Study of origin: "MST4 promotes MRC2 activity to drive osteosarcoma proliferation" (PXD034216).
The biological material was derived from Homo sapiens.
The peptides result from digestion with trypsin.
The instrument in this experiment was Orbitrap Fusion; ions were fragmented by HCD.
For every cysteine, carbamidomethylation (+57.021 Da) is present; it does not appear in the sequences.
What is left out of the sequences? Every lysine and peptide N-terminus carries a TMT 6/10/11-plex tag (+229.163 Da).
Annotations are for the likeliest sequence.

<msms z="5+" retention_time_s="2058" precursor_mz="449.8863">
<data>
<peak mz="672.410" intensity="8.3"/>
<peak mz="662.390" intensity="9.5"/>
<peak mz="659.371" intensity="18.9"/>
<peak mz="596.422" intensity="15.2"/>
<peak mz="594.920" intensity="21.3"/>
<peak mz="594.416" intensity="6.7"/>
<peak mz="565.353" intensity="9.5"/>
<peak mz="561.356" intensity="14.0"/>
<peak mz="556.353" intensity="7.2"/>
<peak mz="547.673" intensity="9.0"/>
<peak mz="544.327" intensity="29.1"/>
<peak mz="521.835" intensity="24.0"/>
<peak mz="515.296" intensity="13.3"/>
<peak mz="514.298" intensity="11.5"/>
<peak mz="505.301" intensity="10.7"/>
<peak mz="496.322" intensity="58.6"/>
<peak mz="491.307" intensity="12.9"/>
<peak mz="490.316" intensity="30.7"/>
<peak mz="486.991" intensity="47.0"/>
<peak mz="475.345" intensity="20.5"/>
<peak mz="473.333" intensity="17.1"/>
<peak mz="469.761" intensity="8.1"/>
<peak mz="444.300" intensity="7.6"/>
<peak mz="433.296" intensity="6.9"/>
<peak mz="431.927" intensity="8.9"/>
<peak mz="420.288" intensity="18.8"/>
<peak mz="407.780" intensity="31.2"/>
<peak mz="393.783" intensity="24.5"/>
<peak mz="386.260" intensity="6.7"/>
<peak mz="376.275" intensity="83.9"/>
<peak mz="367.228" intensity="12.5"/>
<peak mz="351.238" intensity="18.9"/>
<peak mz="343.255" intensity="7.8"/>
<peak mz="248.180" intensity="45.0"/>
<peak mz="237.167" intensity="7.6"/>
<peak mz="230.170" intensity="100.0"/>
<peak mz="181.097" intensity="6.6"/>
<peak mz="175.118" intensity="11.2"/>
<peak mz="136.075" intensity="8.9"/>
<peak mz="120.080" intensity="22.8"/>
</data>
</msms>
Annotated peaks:
376.275 y1+ +K
490.316 y2+ +N
561.356 y3+ +A
351.238 b2++ +KN
407.780 b3++ +I
521.835 b5++ +LD
565.353 b6++ +S
496.322 b7+++ +K
544.327 y3-NH3+
230.170 whole tag
Sequences that fit:
1) KNILDSKPTANK	firm, 99%
Mods: only the fixed ones | Molecular formula: C89[13C]16H181N21[15N]4O27 | Monoisotopic mass: 2244.3977 Da | Cleavages seen: 8 of 11 | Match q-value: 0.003 | Protein: Coronin-1C (CORO1C, Q9ULV4) | Position in protein: 407-418 | Taxon: Homo sapiens | Order not shown by the fragments: K1-N2, L4-D5, P8-T9